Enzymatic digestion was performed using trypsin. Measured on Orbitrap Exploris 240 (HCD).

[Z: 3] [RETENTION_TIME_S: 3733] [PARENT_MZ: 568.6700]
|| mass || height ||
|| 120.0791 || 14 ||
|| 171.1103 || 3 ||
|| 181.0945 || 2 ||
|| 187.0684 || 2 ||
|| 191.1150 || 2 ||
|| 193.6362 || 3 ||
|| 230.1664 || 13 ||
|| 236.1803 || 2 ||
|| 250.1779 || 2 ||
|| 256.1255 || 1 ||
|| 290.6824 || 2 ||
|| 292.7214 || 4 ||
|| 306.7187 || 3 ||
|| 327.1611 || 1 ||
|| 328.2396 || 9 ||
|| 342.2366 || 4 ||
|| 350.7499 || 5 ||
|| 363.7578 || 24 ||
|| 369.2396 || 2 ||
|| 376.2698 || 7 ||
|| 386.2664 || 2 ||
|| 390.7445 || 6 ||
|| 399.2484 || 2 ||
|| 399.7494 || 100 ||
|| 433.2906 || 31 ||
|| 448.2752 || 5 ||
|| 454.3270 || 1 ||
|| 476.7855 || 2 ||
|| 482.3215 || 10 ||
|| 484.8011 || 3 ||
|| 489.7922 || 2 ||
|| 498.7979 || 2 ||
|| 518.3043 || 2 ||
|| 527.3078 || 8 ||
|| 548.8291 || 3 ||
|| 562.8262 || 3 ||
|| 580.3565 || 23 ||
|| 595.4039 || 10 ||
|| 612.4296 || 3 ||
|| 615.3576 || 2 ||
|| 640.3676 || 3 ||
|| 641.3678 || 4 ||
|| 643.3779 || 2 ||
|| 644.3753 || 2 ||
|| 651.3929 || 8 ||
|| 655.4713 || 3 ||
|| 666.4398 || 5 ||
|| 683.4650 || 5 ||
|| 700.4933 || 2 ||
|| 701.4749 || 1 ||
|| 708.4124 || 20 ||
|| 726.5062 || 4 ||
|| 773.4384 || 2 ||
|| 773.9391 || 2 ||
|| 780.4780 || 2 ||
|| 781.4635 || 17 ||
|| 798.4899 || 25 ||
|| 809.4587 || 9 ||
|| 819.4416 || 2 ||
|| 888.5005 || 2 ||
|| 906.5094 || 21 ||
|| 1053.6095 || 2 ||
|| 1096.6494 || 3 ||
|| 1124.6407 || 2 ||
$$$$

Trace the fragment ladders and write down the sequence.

Neutral mass 1702.988 Da (precursor m/z 568.6700, 3+).

y ladder from the C-terminus, baseline water + proton = 19.018:
y1 376.2698: +357.2520 = K(+229.16)
y2 433.2906: +57.0208 = G
y3 580.3565: +147.0659 = F
y4 651.3929: +71.0364 = A
y5 708.4124: +57.0195 = G
y6 809.4587: +101.0463 = T
y7 906.5094: +97.0507 = P
The gap from the last y ion to the whole peptide (MH+) is 797.49, which corresponds to unidentified residues

b series (read from the N-terminus; start 1.007, a proton):
b1 386.2664: +385.2591 = R with the terminal +229.16
b3 612.4296: +226.1632 = possibly L/I + L/I
b4 683.4650: +71.0354 = A
b5 798.4899: +115.0249 = D
b 1053.6095: +255.1196 = unidentified residues
b 1124.6407: +71.0312 = A
Remainder from the last b ion to MH+ minus water: 561.34 = unidentified residues

Putting the steps together: [+229.1629]-R<gap 226.1632>ADPTGAFGK[+229.1629]. This is not a full sequence.

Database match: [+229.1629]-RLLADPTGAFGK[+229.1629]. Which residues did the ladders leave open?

LL accounts for the 226.1632 gap (calc. 226.168).
Calculated mass 1703.014 Da; observed 1702.988 Da.

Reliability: 99%
Fragment assignments: 120.08: imm. F, 187.07: int(AD), 193.64: b1^2+, 230.17: whole tag, 250.18: b2^2+, 256.13: int(PTG), 290.68: y3^2+, 306.72: b3^2+, 327.16: int(PTGA), 342.24: b4^2+, 376.27: y1, 386.27: b1, 390.74: b5-18^2+, 399.75: b5^2+, 433.29: y2, 448.28: b6^2+, 482.32: b2-17, 489.79: b7-18^2+, 498.80: b7^2+, 518.30: b8-18^2+, 527.31: b8^2+, 562.83: b9^2+, 580.36: y3, 595.40: b3-17, 612.43: b3, 651.39: y4, 655.47: a4, 666.44: b4-17, 683.47: b4, 708.41: y5, 780.48: b5-18, 781.46: b5-17, 798.49: b5, 809.46: y6, 888.50: y7-18, 906.51: y7, 1053.61: b8, 1096.65: a9, 1124.64: b9